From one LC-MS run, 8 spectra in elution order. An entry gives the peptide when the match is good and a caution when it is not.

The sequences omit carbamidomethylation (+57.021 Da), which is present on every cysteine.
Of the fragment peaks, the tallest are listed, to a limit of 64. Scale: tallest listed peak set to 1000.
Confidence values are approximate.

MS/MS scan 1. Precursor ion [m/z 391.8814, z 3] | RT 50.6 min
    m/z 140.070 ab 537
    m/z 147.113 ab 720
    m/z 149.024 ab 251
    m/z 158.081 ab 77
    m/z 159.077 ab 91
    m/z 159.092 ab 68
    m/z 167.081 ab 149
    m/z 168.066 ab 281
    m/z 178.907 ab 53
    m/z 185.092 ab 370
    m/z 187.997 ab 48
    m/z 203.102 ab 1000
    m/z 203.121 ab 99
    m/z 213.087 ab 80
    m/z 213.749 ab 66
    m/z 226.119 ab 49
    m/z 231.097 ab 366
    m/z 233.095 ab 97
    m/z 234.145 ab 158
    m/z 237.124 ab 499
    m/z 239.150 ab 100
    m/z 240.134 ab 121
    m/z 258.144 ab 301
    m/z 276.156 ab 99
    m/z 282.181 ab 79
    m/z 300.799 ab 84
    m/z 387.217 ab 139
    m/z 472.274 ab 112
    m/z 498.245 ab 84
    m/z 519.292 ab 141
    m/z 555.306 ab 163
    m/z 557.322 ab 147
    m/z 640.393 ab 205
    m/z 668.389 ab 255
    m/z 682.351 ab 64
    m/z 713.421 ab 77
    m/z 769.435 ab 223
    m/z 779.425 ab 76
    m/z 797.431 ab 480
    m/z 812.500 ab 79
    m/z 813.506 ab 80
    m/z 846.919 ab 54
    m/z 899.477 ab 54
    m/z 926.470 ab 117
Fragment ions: 147.11 y1; 276.16 y2; 557.32 y5; 713.42 y6; 812.50 y7; 472.27 y8^2+; 231.10 b2; 258.14 y2-18; 213.09 b2-18; 203.10 a2; 282.18 int PAL; 387.22 int MVR; 813.51 y7 isotope
Putative peptide: TEMVRPALEK - 0.99
Chemical formula: C50H88N14O16S

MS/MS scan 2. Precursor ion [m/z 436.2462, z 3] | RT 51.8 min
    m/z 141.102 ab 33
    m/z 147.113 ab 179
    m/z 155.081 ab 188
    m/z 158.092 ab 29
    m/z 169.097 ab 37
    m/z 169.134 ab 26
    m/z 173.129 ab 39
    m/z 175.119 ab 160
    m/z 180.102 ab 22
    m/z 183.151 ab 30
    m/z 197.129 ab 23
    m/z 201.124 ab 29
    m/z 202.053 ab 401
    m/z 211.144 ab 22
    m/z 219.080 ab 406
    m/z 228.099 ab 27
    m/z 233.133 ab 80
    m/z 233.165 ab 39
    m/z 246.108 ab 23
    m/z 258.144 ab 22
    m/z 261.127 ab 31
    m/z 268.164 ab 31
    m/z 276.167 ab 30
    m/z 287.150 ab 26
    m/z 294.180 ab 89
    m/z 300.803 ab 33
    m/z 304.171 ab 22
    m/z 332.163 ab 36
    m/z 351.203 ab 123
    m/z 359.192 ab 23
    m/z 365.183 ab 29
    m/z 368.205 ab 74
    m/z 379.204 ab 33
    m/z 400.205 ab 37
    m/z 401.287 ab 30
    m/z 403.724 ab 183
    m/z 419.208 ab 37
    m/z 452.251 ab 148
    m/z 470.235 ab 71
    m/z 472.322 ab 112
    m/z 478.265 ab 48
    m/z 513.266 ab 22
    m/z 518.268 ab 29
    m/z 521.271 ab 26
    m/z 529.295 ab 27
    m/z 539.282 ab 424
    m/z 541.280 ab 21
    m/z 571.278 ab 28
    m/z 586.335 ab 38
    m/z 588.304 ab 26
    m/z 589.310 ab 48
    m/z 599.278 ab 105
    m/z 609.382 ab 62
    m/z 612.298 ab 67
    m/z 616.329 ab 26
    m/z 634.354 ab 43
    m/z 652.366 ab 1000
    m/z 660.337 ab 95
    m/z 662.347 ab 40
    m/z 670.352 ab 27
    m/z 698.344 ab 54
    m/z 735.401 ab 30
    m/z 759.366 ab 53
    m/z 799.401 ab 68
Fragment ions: 175.12 y1; 401.29 y3; 472.32 y4; 609.38 y5; 470.24 b4; 599.28 b5; 698.34 b6; 158.09 y1-17; 670.35 a6
Putative peptide: RSPEEVHALLR - 0.90
Chemical formula: C56H95N19O17
Probable co-eluting peptide: AM[Oxidation]LSTGFK, charge 2, m/z 435.72; its peaks: 147.11 y1; 219.08 b2; 294.18 y2; 332.16 b3; 351.20 y3; 452.25 y4; 539.28 y5; 652.37 y6; 799.40 y7

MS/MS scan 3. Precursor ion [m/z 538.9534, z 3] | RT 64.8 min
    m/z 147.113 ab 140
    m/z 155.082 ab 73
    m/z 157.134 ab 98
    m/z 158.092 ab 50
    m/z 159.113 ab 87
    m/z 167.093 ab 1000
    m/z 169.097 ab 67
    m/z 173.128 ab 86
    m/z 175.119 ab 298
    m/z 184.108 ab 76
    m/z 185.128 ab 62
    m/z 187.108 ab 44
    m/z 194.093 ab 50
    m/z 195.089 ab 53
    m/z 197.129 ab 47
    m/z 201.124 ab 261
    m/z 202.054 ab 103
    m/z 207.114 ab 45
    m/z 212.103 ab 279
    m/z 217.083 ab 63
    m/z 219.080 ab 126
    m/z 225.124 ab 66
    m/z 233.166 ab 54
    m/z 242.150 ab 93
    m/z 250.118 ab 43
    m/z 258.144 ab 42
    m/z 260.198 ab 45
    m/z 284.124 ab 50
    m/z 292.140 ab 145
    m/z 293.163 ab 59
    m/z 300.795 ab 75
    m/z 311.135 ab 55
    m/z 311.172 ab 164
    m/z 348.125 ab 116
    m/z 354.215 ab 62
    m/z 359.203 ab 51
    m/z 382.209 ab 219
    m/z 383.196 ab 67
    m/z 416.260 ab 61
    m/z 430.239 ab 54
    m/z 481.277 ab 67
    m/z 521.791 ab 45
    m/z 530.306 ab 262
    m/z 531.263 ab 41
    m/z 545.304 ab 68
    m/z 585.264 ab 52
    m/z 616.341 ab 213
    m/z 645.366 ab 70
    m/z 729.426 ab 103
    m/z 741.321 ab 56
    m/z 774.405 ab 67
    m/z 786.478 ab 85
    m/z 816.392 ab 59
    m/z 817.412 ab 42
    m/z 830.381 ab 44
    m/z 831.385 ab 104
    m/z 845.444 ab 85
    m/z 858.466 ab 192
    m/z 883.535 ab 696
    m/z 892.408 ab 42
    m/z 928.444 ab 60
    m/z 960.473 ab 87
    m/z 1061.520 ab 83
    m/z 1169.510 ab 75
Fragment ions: 175.12 y1; 645.37 y5; 774.41 y6; 845.44 y7; 960.47 y8; 1061.52 y9; 531.26 y9^2+; 242.15 b2; 158.09 y1-17; 225.12 b2-17
Putative peptide: LQQALTDAENEVKR - 0.90
Chemical formula: C67H115N21O25
Probable co-eluting peptide: AM[Oxidation]EIAEALGR, charge 2, m/z 538.77; its peaks: 219.08 b2; 416.26 y4; 545.30 y5; 616.34 y6; 729.43 y7; 858.47 y8

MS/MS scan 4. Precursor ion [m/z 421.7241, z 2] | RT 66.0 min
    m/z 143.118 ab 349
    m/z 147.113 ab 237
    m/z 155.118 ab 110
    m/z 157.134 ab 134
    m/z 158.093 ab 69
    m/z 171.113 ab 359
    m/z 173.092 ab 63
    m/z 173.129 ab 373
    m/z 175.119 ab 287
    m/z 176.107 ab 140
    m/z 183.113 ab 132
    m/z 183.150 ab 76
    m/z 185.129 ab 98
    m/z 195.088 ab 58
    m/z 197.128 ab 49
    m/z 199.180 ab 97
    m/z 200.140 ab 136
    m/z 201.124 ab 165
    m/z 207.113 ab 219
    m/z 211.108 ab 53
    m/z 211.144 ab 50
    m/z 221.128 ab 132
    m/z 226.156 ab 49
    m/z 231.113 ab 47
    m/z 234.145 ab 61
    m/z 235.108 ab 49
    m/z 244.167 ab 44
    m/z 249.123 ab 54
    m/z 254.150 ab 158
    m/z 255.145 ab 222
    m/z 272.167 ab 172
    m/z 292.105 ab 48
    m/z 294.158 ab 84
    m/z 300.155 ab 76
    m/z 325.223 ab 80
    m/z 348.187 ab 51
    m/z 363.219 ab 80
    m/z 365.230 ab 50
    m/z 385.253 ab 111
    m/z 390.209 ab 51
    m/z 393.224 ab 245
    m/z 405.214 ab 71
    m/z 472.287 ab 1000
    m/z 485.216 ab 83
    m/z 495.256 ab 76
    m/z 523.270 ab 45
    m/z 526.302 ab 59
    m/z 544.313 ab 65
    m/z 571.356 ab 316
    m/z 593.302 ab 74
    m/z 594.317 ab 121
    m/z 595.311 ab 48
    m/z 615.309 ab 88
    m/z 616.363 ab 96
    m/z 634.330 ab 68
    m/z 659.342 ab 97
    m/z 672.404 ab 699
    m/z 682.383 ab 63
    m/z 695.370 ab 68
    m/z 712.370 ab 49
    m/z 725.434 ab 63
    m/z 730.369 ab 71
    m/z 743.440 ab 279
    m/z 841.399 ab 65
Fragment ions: 147.11 y1; 234.15 y2; 594.32 y5; 695.37 y6; 249.12 b2; 348.19 b3; 495.26 b4; 231.11 b2-18; 221.13 a2
Putative peptide: FTVFNSK - 0.90
Chemical formula: C40H59N9O11
Probable co-eluting peptide: VATVSLPR, charge 2, m/z 421.76; its peaks: 171.11 b2; 175.12 y1; 385.25 y3; 472.29 y4; 571.36 y5; 672.40 y6; 743.44 y7

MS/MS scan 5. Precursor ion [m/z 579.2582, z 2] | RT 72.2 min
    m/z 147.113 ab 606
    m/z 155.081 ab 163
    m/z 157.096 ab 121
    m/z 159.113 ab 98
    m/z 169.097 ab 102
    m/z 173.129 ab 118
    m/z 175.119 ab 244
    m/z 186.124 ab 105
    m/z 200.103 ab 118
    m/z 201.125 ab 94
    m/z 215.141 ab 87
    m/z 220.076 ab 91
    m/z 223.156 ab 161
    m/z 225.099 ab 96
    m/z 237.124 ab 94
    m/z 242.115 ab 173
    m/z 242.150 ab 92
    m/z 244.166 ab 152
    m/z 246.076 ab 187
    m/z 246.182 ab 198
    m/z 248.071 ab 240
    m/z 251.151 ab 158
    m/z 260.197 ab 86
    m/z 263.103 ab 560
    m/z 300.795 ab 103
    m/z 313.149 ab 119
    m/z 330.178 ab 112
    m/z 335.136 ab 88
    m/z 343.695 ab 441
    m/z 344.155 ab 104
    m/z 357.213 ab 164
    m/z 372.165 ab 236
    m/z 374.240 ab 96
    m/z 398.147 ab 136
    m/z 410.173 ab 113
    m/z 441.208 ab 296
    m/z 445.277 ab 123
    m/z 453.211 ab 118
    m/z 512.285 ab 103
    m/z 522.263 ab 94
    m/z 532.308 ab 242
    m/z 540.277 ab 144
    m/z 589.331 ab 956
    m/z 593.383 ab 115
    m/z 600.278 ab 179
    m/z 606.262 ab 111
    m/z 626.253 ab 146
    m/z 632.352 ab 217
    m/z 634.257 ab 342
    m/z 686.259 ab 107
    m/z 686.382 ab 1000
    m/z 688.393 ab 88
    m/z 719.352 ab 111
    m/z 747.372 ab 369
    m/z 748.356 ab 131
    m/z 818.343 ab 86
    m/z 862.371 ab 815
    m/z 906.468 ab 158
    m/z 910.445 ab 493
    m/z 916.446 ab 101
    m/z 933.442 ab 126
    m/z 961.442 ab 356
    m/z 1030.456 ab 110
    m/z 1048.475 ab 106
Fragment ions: 175.12 y1; 632.35 y5; 747.37 y6; 910.45 y7; 248.07 b2; 220.08 a2
Putative peptide: SCYDCILAR - 0.90
Chemical formula: C47H76N14O16S2

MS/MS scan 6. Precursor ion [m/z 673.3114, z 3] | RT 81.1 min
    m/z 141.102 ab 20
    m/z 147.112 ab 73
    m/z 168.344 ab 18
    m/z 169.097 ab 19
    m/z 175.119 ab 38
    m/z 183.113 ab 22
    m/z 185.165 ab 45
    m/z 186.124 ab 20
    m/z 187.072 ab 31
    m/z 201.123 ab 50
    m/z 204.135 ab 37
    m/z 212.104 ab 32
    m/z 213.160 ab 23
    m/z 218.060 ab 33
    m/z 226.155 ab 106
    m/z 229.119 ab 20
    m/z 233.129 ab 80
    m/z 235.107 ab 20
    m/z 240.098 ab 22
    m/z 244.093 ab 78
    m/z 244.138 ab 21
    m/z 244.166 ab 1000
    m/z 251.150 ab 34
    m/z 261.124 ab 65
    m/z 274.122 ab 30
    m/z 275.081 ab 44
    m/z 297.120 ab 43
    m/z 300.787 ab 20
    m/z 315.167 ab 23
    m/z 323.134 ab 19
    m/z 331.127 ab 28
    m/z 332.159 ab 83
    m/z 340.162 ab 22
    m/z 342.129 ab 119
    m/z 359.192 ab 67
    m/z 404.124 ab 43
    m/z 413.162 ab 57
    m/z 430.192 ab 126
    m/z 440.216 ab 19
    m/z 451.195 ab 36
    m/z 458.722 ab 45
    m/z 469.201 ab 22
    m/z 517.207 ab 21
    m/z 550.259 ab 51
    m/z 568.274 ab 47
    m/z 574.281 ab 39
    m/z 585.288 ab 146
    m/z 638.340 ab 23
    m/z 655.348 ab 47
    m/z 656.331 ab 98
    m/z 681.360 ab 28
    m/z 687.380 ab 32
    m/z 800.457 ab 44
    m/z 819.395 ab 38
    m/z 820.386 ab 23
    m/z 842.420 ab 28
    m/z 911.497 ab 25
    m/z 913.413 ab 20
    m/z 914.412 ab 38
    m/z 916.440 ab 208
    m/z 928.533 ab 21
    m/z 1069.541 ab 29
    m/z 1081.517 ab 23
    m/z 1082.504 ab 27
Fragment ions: 147.11 y1; 244.17 y2; 359.19 y3; 585.29 y5; 656.33 y6; 819.40 y7; 916.44 y8; 458.72 y8^2+; 226.16 y2-18; 240.10 b2-18; 297.12 b3-18; 469.20 b5-18; 568.27 b6-18; 681.36 b7-18; 141.10 int AP-28; 169.10 int AP; 183.11 int TV-18; 185.17 int VL-28; 187.07 int GE; 201.12 int TV; 213.16 int VL; 218.06 int CG; 233.13 int PY-28; 235.11 int YA; 244.09 int GGE; 261.12 int PY; 274.12 int LC; 275.08 int CGG; 332.16 int PYA; 342.13 int PED; 404.12 int CGGE
Putative peptide: EQGATVLCGGEPYAPEDPK - 0.90
Chemical formula: C86H132N22O32S

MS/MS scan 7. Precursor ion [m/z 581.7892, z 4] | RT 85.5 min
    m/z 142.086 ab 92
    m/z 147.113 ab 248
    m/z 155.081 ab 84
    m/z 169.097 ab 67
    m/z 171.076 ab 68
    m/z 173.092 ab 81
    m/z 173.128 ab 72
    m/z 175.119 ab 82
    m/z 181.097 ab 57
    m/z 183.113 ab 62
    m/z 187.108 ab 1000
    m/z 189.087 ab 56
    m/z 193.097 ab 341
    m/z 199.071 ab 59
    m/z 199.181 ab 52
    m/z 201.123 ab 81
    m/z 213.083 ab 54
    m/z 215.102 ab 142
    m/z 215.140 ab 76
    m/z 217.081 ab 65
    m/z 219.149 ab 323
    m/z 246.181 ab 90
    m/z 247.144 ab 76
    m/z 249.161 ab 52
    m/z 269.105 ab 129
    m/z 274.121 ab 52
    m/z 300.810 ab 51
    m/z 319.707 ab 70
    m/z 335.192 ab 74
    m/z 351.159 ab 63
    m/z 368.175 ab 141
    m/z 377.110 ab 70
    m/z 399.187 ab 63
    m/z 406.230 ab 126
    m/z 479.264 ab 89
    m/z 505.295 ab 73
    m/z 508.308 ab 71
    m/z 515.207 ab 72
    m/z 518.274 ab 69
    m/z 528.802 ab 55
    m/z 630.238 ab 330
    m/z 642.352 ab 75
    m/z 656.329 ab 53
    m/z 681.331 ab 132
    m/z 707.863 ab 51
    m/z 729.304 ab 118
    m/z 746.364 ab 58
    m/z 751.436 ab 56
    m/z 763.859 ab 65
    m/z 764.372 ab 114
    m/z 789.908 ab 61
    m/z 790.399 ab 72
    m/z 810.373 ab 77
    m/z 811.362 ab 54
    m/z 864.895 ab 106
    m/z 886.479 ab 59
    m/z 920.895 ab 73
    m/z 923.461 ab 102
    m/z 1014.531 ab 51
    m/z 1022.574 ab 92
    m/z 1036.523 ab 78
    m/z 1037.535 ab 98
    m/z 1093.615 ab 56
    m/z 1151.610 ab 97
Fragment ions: 147.11 y1; 246.18 y2; 173.13 y3^2+; 508.31 y4; 751.44 y6; 1022.57 y9; 1093.62 y10; 269.11 b2; 368.18 b3; 515.21 b4; 630.24 b5; 729.30 b6; 789.91 y15-17^2+
Putative peptide: MHVM[Oxidation]DVQGSTEASAIKDYVVK - 0.99
Chemical formula: C99H162N26O34S2

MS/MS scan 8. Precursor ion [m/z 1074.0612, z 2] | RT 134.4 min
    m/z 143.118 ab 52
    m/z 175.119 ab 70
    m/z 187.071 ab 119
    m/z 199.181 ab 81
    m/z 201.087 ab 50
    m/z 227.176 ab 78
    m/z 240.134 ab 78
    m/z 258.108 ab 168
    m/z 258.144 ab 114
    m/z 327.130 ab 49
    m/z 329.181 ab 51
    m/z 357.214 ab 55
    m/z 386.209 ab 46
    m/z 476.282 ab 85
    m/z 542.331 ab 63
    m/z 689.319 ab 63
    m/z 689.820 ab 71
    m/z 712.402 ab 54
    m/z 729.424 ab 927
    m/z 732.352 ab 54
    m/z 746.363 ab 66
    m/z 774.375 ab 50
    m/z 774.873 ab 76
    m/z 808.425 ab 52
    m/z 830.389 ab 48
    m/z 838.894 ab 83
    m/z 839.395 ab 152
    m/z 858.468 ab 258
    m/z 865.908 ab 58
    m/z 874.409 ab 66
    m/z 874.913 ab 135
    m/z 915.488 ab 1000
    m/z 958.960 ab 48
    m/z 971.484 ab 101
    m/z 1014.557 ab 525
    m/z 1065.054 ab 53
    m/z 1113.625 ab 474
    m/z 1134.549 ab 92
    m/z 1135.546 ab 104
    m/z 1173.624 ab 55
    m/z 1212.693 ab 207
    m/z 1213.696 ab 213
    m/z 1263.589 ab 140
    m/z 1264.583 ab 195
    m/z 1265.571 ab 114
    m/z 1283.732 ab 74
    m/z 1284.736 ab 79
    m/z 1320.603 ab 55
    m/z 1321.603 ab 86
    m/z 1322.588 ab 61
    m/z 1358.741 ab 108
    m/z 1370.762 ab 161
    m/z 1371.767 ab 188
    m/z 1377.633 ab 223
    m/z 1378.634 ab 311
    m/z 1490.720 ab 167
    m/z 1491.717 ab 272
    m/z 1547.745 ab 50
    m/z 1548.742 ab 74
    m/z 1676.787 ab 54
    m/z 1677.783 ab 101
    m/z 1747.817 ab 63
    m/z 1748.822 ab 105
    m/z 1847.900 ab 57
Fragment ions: 175.12 y1; 386.21 y3; 1173.62 y10; 1358.74 y12; 1283.73 y11-18; 858.47 y15-18^2+; 915.49 y16-18^2+; 1065.05 parent-18^2+; 1284.74 y11-18 isotope
Putative peptide: EIGNFEVGKDFDALLINPR - 0.60
Probable co-eluting peptide: ILTVEDHYYEGGIGEAVSAVVVGEPGVTVTR, charge 3, m/z 1072.89; its peaks: 227.18 b2; 476.28 y4; 729.42 y7; 808.43 b7; 971.48 b8; 1014.56 y10; 1113.63 y11; 1134.55 b9; 1212.69 y12; 1263.59 b10; 1320.60 b11; 1370.76 y14; 1377.63 b12; 1490.72 b13; 1547.75 b14; 1676.79 b15; 1747.82 b16

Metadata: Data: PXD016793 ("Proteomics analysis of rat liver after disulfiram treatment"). The biological material was derived from Rattus norvegicus. Experimental condition: strain: Sprague-Dawley; material: liver; treatment: none (standard diet alone); dose: 0 mg/kg body weight; medium: standard diet; time: 12 weeks. The digest was prepared with trypsin. Mass spectrometer: Q Exactive. Fragmentation method: HCD.